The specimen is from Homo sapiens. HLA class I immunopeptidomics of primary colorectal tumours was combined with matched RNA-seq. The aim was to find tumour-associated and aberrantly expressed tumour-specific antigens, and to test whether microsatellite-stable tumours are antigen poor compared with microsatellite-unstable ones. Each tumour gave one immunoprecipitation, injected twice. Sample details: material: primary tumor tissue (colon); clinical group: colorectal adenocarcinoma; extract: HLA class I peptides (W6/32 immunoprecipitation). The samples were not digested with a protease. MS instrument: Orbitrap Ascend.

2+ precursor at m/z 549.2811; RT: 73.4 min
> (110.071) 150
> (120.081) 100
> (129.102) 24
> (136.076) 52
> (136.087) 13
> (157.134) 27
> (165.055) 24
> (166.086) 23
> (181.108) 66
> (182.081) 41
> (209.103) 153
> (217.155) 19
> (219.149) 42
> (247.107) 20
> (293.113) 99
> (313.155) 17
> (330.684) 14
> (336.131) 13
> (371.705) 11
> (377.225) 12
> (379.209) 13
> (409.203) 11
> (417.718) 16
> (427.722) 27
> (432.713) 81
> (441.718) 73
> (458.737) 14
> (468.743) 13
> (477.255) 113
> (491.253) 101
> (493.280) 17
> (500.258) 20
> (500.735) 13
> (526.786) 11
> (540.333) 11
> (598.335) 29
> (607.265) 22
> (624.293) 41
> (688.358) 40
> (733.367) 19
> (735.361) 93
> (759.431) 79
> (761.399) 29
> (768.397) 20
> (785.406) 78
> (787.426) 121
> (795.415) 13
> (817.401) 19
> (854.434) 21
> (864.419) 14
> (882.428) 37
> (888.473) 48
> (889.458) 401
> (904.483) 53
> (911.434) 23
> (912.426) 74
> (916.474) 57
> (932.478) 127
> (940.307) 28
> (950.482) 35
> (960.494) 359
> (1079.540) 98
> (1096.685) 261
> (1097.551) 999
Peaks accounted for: 110.071 imm(H); 120.081 imm(F); 136.076 imm(Y); 166.086 y1; 181.108 a2; 209.103 b2; 313.155 y2; 733.367 y5; 785.406 b7; 889.458 y7; 904.483 a8; 932.478 b8; 960.494 y8; 1097.551 prec
Best match: HAGVRTYFF
Reliability: 99%
Not ruled out: -
Theoretical neutral mass: 1096.5454 Da
Intensity explained: 55%
Bonds covered: 5 of 8
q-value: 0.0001
From protein: Pleckstrin homology domain-containing family A member 6 (PLEKHA6, Q9Y2H5)
Location: 130-138
Protein's organism: Homo sapiens
Order not fixed by the main ion series: G3-V4, R5-Y7